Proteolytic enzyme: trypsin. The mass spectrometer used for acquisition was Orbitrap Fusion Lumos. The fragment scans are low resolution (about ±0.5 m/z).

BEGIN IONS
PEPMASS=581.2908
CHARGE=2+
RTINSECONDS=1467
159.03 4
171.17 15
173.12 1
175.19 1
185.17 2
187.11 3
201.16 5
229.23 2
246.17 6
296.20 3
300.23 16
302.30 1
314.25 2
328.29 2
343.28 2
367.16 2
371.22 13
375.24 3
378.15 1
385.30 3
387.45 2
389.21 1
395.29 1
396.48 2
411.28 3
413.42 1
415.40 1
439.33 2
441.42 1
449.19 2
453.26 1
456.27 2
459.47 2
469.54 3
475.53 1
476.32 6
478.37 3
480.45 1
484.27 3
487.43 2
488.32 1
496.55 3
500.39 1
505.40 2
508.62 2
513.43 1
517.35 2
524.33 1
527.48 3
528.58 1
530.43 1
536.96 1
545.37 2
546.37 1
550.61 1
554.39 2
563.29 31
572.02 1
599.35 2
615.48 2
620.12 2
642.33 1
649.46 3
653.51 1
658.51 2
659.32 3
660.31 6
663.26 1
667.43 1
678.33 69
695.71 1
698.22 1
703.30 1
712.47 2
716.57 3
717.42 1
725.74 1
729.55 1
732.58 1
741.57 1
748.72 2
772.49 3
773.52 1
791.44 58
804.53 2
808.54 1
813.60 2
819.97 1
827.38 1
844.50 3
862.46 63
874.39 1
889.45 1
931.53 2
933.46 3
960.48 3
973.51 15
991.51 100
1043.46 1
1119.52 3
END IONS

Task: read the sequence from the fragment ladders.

A neutral mass of 1160.567 Da follows from the precursor at m/z 581.2908 with charge 2+.

Beginning at water plus a proton (19.018), read the y ions from the C-terminus:
y2 246.17: +227.15 = a gap (could be A + R, or K/Q + V, or L/I + N, in either order)
y3 375.24: +129.07 = E
y4 476.32: +101.08 = T
y5 563.29: +86.97 = S
y6 678.33: +115.04 = D
y7 791.44: +113.11 = L/I
y8 862.46: +71.02 = A
y9 991.51: +129.05 = E
Delta (MH+ - last y): 170.06 = a gap (could be A + V, or G + L/I, in either order)

b ladder as read from the N-terminus, with a proton (1.007) as the base:
b2 171.17: +170.16 = a gap (could be A + V, or G + L/I, in either order)
b3 300.23: +129.06 = E
b4 371.22: +70.99 = A
b5 484.27: +113.05 = L/I

Putting the steps together: <gap 170.16>EALDSTE<gap 227.15>. This is not a full sequence. Each L may be isoleucine.

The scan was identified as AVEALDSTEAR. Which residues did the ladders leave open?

170.16: AV, 170.106 by calculation
227.15: AR, 227.138 by calculation
The peptide's calculated mass is 1160.567 Da.

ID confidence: 99%
Labelled peaks: 246.17 is y2; 375.24 is y3; 476.32 is y4; 563.29 is y5; 678.33 is y6; 791.44 is y7; 396.48 is y7²⁺; 862.46 is y8; 991.51 is y9; 171.17 is b2; 300.23 is b3; 371.22 is b4; 484.27 is b5; 229.23 is y2-NH3; 545.37 is y5-H2O; 660.31 is y6-H2O; 844.50 is y8-H2O; 973.51 is y9-H2O